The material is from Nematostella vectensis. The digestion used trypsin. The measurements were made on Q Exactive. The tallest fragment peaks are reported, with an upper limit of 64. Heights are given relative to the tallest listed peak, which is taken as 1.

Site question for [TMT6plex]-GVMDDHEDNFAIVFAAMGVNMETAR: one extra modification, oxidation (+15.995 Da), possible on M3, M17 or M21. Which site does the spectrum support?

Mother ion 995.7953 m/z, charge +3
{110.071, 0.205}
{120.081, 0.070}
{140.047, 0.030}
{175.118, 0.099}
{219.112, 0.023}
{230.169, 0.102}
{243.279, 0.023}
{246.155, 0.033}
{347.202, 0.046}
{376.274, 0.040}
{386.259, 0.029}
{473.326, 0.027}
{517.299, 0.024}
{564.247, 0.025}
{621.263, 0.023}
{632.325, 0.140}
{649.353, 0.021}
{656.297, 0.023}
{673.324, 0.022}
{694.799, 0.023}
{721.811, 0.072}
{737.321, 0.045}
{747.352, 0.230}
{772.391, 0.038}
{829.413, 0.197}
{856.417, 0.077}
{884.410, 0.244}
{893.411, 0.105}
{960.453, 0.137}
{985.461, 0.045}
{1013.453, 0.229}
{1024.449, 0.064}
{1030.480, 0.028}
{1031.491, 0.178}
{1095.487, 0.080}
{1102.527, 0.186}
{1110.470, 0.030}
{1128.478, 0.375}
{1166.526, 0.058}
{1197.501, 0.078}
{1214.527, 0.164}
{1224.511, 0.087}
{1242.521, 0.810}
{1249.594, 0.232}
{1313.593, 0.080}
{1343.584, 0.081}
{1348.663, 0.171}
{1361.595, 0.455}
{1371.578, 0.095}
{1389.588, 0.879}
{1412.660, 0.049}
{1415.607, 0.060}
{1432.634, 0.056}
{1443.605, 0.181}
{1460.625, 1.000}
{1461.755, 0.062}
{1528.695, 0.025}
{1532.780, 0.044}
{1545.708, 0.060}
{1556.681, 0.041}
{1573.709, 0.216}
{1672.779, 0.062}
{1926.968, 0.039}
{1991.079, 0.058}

Compatible with y6 at 737.321 and y8 at 893.411: M21. Not compatible: M17. Ion(s) b9 at 1242.521, b10 at 1389.588 and b11 at 1460.625: match for M21, no match for M3. The site of modification is M21; the peptide is [TMT6plex]-GVMDDHEDNFAIVFAAMGVNM[Oxidation]ETAR.

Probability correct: 99%
Fragment matches:
* 175.12 = y1
* 246.16 = y2
* 347.20 = y3
* 737.32 = y6
* 893.41 = y8
* 1024.45 = y9
* 1095.49 = y10
* 1166.53 = y11
* 1313.59 = y12
* 1412.66 = y13
* 386.26 = b2
* 517.30 = b3
* 632.33 = b4
* 747.35 = b5
* 884.41 = b6
* 1013.45 = b7
* 1128.48 = b8
* 1242.52 = b9
* 1389.59 = b10
* 1460.63 = b11
* 1573.71 = b12
* 1672.78 = b13
* 673.32 = y6-64
* 772.39 = y7-64
* 829.41 = y8-64
* 960.45 = y9-64
* 1031.49 = y10-64
* 1102.53 = y11-64
* 1249.59 = y12-64
* 1348.66 = y13-64
* 1461.76 = y14-64
* 1532.78 = y15-64
* 1110.47 = b8-18
* 1224.51 = b9-18
* 1371.58 = b10-18
* 1443.61 = b11-17
* 721.81 = b11-18(2+)
* 1556.68 = b12-17
* 1361.60 = b23-18(2+)
* 856.42 = a6
* 985.46 = a7
* 1214.53 = a9
* 1432.63 = a11
* 1545.71 = a12
* 219.11 = internal FA
* 110.07 = imm H
* 120.08 = imm F
* 230.17 = intact tag